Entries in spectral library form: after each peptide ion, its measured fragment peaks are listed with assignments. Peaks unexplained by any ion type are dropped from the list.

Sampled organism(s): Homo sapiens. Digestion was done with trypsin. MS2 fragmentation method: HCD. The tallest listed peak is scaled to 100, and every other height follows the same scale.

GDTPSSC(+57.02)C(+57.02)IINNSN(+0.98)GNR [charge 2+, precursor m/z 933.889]
175.120 23 y1
346.184 100 y3
461.211 36 y4
548.249 23 y5
662.285 26 y6
776.332 93 y7
797.340 39 y14²⁺
889.412 83 y8
1002.490 28 y9
1162.528 38 y10
1322.561 39 y11
1409.597 37 y12
1593.665 23 y14
Certainty: 0.95

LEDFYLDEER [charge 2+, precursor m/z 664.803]
120.081 39 Imm-F
136.075 48 Imm-Y
175.119 43 y1
215.139 92 a2
243.132 45 b2
245.077 11 int. ED
304.161 27 y2
358.162 43 b3
433.203 33 y3
548.229 33 y4
661.317 57 y5
824.378 67 y6
971.444 60 y7
1086.470 100 y8
1215.518 24 y9
Certainty: 0.99

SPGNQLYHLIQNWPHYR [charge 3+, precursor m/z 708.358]
110.071 67 Imm-H
136.076 32 Imm-Y
157.097 44 a2
159.092 31 Imm-W
175.119 26 y1
185.092 17 b2
235.118 9 int. PH
242.114 9 b3
273.135 8 int. YH-CO
300.132 8 int. GNQ
301.130 11 int. YH
338.185 10 y2
397.187 11 int. PGNQ
414.215 11 int. LYH
449.216 26 b8²⁺
475.244 10 y3
555.267 10 y4-NH3
572.295 100 y4
673.333 7 int. PGNQLY
758.374 25 y5
760.368 8 b7
872.411 34 y6
897.430 12 b8
969.985 18 y15²⁺
983.454 13 y7-NH3
1000.476 50 y7
1010.509 10 b9
1113.557 41 y8
1226.645 26 y9
1363.710 12 y10
Certainty: 0.99

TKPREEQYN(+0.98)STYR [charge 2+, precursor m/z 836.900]
136.076 14 Imm-Y
158.092 9 y1-NH3
175.119 42 y1
212.139 9 b2-H2O
230.150 7 b2
254.160 4 int. PR
321.154 10 y2-NH3
338.182 6 y2
483.301 5 b4
526.261 100 y4
612.344 5 b5
641.284 5 y5
713.814 25 y11-NH3²⁺
722.330 29 y11²⁺
741.392 10 b6
804.354 7 y6
827.896 17 precursor-H2O²⁺
828.389 44 precursor-NH3²⁺
869.451 5 b7
932.406 12 y7
1061.451 9 y8
1130.515 4 b9-NH3
1147.538 70 b9
1190.504 14 y9
1317.614 5 b11-H2O
1426.638 25 y11-NH3
1470.684 7 a12
1498.684 10 b12
Certainty: 0.99

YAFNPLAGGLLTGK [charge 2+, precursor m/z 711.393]
120.081 100 Imm-F
129.102 23 y1-H2O
136.076 89 Imm-Y
147.113 10 y1
183.148 21 int. PL-CO
204.135 11 y2
207.113 30 a2
211.145 10 int. PL
235.109 40 b2
262.118 17 int. FN
282.181 9 int. PLA
305.183 15 y3
418.268 10 y4
463.787 14 y10²⁺
509.309 16 int. PLAGGL
645.401 24 y7
716.434 32 y8
829.518 13 y9
926.565 67 y10
1040.605 10 y11
Certainty: 0.99